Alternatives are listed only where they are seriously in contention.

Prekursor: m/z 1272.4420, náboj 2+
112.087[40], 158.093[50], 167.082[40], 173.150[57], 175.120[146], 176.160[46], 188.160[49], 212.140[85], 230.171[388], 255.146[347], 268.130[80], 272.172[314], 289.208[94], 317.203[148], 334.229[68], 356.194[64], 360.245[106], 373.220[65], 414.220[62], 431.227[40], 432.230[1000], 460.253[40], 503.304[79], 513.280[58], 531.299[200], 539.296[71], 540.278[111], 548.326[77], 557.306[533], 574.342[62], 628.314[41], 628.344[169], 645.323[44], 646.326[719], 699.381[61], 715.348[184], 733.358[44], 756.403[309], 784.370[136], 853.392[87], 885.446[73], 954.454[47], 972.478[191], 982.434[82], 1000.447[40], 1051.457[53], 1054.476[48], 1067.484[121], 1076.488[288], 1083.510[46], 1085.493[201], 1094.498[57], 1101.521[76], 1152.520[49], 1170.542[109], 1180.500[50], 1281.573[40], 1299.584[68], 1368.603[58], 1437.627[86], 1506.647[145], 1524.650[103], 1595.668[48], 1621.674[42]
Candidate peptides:
- [TMT6plex]-SDVDS[Phospho]S[Phospho]S[Phospho]ES[Phospho]ESEGAAPSTPR (confidence 0.95)
Chemical formula: C85[13C]4H147N24[15N]O53P4; Monoisotopic mass: 2542.8631 Da; Bond coverage: 15 of 19; Protein: Treacle protein (Tcof1, O08784); Measured neutral mass: 2542.869 Da
Peak identities: imm. R-NH3 112.087, y1-NH3 158.093, y1 175.120, cleaved tag 230.171, y2-NH3 255.146, y2 272.172, a1 289.208, b1 317.203, y3-NH3 356.194, y3 373.220, b2-H2O 414.220, b2 432.230, y4 460.253, a3 503.304, b3 531.299, y5-H2O 539.296, y5-NH3 540.278, y5 557.306, b4-H2O 628.314, y6 628.344, b4 646.326, y7 699.381, b5-H3PO4 715.348, y8 756.403, y9 885.446, y10 972.478, y11-H2O 1083.510, y11 1101.521, y12-H3PO4 1170.542, y13-H3PO4 1299.584

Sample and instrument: Origin (species): Mus musculus. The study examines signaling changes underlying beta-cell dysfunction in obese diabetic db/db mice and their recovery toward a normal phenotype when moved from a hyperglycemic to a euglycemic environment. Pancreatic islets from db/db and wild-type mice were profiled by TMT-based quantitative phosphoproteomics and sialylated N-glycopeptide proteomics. Experimental condition: strain: C57BL/6J; material: pancreatic islets.